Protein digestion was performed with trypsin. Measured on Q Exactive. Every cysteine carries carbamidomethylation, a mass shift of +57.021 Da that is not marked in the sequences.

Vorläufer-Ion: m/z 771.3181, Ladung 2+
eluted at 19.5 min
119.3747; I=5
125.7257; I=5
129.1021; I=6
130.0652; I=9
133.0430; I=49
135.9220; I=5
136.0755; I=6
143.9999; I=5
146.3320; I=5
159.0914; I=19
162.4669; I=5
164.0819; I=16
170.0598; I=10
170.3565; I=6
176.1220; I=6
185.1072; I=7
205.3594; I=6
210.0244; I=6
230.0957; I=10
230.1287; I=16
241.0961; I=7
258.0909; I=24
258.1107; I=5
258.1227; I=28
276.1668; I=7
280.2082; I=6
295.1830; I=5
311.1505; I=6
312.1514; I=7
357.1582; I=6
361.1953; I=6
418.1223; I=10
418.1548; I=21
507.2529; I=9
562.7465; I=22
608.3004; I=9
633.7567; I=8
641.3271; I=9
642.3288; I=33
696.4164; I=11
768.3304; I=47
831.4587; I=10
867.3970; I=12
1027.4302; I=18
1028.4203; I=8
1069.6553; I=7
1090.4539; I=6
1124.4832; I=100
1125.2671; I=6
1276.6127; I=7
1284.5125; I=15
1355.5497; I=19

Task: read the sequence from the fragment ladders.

Precursor m/z 771.3181 at 2+ works out to 1540.622 Da neutral mass.

y series, read from the C-terminus, beginning at water plus a proton (19.018):
y2 276.1668: +257.1490 = possibly E + K, or R + T
y 507.2529: +231.0861 = possibly A + C(+57.02)
y 608.3004: +101.0475 = T
y 768.3304: +160.0300 = C(+57.02)
y 867.3970: +99.0666 = V
y 1027.4302: +160.0332 = C(+57.02)
y 1124.4832: +97.0530 = P
y 1284.5125: +160.0293 = C(+57.02)
y 1355.5497: +71.0372 = A
Subtract the last y ion from the whole peptide (MH+): 186.08 = W

b series | from N-terminus | start H+ (1.007):
b2 258.1227: +257.1154 = possibly A + W, or E + Q
b3 418.1548: +160.0321 = C(+57.02)

What the steps support is WACPCVCT<231.0861><257.1490>; they leave the rest open.

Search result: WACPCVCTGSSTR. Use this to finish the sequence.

231.0861: GSS, 231.086 by calculation
257.1490: TR, 257.149 by calculation
Total: 1540.622 Da calculated, 1540.622 Da from the precursor.

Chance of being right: 0.99
Interpreted peaks: y2 +TR 276.1668 | y5 +GSS 507.2529 | y6 +T 608.3004 | y7 +C 768.3304 | y8 +V 867.3970 | y9 +C 1027.4302 | y10 +P 1124.4832 | y10^2+ 562.7465 | y11 +C 1284.5125 | y12 +A 1355.5497 | b2 +WA 258.1227 | b3 +C 418.1548 | y11-18^2+ 633.7567 | a2 230.1287 | internal-CP-28 230.0957 | internal-CP 258.0909 | internal-PCV 357.1582 | internal-CPC 418.1223 | immonium C(cam) 133.0430 | immonium W 159.0914